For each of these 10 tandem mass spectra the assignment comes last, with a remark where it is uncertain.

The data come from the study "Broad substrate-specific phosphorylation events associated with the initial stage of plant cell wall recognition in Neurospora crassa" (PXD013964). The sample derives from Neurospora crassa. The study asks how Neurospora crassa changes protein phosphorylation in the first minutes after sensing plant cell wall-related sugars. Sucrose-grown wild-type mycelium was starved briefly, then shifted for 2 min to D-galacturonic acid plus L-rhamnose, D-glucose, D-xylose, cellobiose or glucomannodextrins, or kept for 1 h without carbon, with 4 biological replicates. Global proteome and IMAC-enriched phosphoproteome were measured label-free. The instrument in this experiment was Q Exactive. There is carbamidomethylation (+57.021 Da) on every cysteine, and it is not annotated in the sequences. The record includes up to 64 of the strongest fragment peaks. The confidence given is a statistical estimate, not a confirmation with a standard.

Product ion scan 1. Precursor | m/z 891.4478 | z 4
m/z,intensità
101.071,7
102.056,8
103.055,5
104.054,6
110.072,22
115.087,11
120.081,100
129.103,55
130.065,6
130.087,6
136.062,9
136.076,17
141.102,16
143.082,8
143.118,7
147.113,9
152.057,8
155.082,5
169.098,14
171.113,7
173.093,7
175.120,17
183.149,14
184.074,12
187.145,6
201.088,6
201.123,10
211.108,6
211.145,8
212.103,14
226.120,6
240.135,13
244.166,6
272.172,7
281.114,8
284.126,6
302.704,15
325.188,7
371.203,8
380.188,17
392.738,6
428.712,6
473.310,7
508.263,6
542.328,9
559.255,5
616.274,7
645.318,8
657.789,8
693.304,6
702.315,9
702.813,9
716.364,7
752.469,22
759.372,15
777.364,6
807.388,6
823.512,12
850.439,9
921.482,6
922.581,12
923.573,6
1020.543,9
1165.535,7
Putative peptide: no confident match

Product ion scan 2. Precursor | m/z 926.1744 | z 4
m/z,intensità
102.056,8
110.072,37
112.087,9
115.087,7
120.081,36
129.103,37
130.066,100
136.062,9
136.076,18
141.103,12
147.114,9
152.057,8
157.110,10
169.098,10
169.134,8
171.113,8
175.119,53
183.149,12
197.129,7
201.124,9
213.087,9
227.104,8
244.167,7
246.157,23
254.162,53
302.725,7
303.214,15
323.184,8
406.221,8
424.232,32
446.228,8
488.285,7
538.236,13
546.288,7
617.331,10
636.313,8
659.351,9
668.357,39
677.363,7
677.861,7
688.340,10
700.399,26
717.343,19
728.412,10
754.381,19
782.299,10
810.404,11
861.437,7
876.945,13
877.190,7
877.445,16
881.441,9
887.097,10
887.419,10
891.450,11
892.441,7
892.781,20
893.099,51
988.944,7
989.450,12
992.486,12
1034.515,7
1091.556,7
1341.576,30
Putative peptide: no peptide assigned

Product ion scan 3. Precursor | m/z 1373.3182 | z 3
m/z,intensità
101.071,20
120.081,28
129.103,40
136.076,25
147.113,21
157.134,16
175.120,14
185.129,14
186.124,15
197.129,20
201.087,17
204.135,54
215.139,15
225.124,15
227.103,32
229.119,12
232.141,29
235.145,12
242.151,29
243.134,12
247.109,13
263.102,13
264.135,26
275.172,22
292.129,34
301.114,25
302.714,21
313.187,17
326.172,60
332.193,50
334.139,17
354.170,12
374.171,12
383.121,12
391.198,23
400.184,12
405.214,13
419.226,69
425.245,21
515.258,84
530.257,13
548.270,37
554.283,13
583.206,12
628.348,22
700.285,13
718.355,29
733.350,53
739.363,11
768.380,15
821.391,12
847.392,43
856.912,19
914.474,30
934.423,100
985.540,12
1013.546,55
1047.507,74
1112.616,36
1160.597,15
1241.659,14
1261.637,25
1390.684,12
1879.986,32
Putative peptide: no reliable match

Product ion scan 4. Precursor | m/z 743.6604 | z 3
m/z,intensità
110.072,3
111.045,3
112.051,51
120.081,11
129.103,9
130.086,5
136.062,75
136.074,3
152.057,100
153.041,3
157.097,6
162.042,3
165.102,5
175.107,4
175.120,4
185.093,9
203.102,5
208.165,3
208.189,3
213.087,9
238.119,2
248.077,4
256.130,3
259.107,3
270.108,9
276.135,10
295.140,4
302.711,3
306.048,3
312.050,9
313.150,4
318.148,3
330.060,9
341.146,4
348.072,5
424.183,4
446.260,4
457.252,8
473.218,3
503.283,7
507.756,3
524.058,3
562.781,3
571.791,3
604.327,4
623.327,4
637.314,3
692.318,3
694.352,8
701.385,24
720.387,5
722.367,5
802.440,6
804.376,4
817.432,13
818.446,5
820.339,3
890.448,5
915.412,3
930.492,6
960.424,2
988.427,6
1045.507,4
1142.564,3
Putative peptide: none found

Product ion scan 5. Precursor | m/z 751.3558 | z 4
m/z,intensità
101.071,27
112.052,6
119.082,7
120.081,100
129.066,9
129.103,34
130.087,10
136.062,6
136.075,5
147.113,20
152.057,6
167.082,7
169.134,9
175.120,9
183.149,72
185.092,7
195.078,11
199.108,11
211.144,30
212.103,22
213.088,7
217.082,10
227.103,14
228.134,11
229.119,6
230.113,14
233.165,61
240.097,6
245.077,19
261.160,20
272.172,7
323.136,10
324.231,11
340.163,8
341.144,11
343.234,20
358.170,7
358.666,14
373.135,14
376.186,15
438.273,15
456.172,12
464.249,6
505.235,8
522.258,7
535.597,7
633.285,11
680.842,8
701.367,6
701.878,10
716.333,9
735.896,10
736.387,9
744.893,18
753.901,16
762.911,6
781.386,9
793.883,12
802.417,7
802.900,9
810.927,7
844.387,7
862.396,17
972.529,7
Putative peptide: no reliable match

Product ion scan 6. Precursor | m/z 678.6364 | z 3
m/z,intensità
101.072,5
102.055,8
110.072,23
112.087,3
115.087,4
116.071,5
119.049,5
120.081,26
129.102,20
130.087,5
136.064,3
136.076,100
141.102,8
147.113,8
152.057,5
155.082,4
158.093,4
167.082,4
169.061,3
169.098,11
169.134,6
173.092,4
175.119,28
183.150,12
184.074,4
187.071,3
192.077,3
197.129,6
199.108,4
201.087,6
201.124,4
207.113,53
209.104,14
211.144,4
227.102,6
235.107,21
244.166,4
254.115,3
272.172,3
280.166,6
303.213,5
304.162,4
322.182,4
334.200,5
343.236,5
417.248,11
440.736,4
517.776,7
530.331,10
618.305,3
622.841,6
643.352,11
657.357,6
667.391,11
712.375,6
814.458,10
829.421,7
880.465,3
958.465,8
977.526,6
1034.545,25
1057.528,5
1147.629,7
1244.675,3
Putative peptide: YAEGSDS[Phospho]PIGYFHLLER (probable, 95%)
Peak labels: 175.119 y1 | 304.162 y2 | 417.248 y3 | 530.331 y4 | 667.391 y5 | 334.200 y5²⁺ | 814.458 y6 | 977.526 y7 | 1034.545 y8 | 517.776 y8²⁺ | 1147.629 y9 | 1244.675 y10 | 622.841 y10²⁺ | 235.107 b2 | 158.093 y1-NH3 | 657.357 y11-H3PO4²⁺ | 207.113 a2 | 169.061 EG-H2O internal | 173.092 AE-CO internal | 183.150 PI-CO internal | 187.071 EG internal | 201.087 AE internal | 211.144 PI internal | 102.055 E immonium | 110.072 H immonium | 112.087 R-NH3 immonium | 120.081 F immonium | 136.076 Y immonium

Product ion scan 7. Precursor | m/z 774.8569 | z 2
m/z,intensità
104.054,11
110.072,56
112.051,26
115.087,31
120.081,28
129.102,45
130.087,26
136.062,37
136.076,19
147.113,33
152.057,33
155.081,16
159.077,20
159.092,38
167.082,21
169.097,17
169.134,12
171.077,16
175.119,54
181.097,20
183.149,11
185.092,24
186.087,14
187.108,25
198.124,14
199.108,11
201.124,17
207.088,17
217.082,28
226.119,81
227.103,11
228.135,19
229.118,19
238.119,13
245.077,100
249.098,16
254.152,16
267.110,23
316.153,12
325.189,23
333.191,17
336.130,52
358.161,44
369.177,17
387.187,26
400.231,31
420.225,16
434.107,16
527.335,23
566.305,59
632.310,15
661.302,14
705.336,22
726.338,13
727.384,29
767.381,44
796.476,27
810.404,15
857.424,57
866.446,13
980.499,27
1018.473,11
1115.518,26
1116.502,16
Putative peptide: DELLNVSNPS[Phospho]PQR (probable, 90%); else DELLNVS[Phospho]NPSPQR (outside chance, 5%)
Localization is not certain.
Peak labels (top candidate): 175.119 y1 | 400.231 y3 | 245.077 b2 | 358.161 b3 | 566.305 y5-H3PO4 | 767.381 y7-H3PO4 | 866.446 y8-H3PO4 | 980.499 y9-H3PO4 | 217.082 a2

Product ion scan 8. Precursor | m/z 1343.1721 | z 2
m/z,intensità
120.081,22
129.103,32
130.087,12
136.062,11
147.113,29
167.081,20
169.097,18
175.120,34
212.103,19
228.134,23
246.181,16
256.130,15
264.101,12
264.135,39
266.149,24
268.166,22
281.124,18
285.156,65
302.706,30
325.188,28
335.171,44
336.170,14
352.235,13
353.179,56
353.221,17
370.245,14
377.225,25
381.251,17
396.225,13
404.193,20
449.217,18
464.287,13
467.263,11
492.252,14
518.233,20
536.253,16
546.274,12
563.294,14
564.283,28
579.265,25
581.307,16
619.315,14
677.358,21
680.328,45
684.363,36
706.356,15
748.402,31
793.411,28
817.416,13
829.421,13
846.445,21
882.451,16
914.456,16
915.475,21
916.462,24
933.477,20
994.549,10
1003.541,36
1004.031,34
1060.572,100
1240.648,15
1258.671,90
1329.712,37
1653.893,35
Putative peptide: LNGINS[Phospho]PPASPNLAPTPGLLTSDMVK selected as M+1 (favoured, 80%); else LNGINSPPAS[Phospho]PNLAPTPGLLTSDMVK selected as M+1 (outside chance, 15%)
Localization is not certain.
Peak labels (top candidate): 147.113 y1 | 246.181 y2 | 377.225 y3 | 492.252 y4 | 680.328 y6 | 793.411 y7 | 1060.572 y10 | 1258.671 y12 | 1329.712 y13 | 1653.893 y16 | 1003.541 y20²⁺ | 228.134 b2 | 285.156 b3 | 129.103 y1-H2O | 130.087 y1-NH3 | 1240.648 y12-H2O | 581.307 b6-H3PO4 | 846.445 b9-H3PO4 | 933.477 b10-H3PO4 | 169.097 PA internal | 212.103 PN internal | 256.130 PAS internal | 266.149 PPA internal | 268.166 PGL internal | 325.188 PNL internal | 353.179 PPAS internal | 381.251 PGLL internal | 396.225 PNLA internal | 564.283 PPASPN internal | 1004.031 y20²⁺+i

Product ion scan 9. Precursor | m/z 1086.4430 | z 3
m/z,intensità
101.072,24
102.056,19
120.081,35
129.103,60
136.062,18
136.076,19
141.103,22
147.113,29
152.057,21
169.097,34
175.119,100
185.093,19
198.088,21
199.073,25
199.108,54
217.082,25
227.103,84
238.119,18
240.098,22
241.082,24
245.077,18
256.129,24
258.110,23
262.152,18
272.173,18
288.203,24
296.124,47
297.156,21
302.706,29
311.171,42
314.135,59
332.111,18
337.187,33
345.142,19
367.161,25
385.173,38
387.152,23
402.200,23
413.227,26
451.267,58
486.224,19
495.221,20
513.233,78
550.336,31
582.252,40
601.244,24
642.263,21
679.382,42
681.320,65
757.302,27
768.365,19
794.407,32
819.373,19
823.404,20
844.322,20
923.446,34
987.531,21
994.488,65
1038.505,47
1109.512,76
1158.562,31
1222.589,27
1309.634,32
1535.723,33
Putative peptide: unassigned

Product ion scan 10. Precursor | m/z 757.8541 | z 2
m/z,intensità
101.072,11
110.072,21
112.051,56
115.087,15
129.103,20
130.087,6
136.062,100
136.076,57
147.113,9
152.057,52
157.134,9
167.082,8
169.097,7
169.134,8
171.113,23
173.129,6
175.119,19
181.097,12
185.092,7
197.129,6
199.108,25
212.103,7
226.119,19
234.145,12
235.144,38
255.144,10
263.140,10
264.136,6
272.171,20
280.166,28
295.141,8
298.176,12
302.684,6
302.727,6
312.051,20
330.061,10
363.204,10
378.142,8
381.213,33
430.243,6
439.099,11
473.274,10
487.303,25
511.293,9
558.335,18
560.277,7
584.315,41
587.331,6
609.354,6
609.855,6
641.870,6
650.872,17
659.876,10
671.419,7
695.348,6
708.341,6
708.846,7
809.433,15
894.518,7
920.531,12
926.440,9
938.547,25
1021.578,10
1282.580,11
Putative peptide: TPVT[Phospho]PTS[Phospho]IAPSRK (uncertain, 60%); else TPVT[Phospho]PT[Phospho]SIAPSRK (outside chance, 35%)
Localization is not certain.
Peak labels (top candidate): 147.113 y1 | 487.303 y4 | 558.335 y5 | 671.419 y6 | 199.108 b2 | 298.176 b3 | 129.103 y1-H2O | 130.087 y1-NH3 | 938.547 y9-H3PO4 | 560.277 y10-H3PO4²⁺ | 181.097 b2-H2O | 280.166 b3-H2O | 381.213 b4-H3PO4 | 171.113 a2 | 378.142 PVT[Phospho] internal